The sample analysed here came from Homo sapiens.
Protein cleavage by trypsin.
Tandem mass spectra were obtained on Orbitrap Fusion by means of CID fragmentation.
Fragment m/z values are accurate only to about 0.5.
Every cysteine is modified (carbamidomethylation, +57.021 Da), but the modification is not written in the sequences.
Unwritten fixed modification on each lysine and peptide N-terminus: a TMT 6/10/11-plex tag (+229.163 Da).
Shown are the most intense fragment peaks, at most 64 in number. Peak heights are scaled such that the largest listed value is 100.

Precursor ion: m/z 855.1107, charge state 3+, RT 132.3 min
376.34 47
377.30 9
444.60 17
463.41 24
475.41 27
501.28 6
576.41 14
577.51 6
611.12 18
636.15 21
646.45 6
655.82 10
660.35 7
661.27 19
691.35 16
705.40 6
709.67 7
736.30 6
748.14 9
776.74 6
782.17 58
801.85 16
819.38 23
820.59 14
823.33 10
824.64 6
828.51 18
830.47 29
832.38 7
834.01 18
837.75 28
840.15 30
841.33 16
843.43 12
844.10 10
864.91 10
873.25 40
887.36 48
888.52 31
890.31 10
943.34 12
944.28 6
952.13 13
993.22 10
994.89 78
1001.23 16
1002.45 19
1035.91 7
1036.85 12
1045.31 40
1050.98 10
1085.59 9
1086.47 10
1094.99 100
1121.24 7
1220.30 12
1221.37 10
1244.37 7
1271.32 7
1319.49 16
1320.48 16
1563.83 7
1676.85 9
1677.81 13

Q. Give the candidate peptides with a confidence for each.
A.
1. EWTTTTGDVVNENPEWVK, probability 99%

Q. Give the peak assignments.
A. y1 = 376.34, y1 isotope = 377.30, y2 or b6^2+ = 475.41, y6^2+ = 501.28, b9^2+ = 611.12, b3 = 646.45, b10^2+ = 660.35, y3 = 661.27, b12^2+ = 782.17, y5 = 887.36, y5 isotope = 888.52, b15^2+ = 952.13, b16-H2O^2+ = 1035.91, b16^2+ = 1045.31, b17-H2O^2+ = 1085.59, b17^2+ = 1094.99, b8 = 1121.24, b9 = 1220.30, b9 isotope = 1221.37, y8 = 1244.37, b10 = 1319.49, b10 isotope = 1320.48, b13 = 1676.85

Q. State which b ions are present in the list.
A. b3, b8, b9, b10, b12, b13, b15, b16 and b17.

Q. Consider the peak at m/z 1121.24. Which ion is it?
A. Peak at m/z 1121.24, assigned b8: the first 8 residues (EWTTTTGD), charge 1+.

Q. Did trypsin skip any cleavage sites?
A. No, none.

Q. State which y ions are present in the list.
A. y1, y3, y5, y6 and y8.